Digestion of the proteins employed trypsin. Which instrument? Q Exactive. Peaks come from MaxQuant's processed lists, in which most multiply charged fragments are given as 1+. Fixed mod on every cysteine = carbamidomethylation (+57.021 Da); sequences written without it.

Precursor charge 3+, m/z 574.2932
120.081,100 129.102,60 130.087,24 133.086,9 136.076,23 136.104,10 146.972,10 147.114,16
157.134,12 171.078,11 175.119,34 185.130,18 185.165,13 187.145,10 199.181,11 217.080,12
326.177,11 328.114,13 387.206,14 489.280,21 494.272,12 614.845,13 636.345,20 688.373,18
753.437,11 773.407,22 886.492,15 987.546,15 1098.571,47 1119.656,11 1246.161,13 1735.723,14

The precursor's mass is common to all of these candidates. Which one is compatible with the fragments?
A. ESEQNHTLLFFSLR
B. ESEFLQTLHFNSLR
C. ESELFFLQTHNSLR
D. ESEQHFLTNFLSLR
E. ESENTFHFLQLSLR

Result: B, ESEFLQTLHFNSLR. b and y ion matches: 3 for A, 11 for B, 4 for C, 3 for D and 3 for E.

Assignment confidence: almost certain, 99%
Peaks accounted for:
120.08	immonium F
1098.57	y9-NH3
175.12	y1
773.41	y6
489.28	y4
636.35	y5
688.37	y11++
886.49	y7
987.55	y8
387.21	y6++
614.85	y10++
328.11	b3-H2O
217.08	b2
494.27	y8++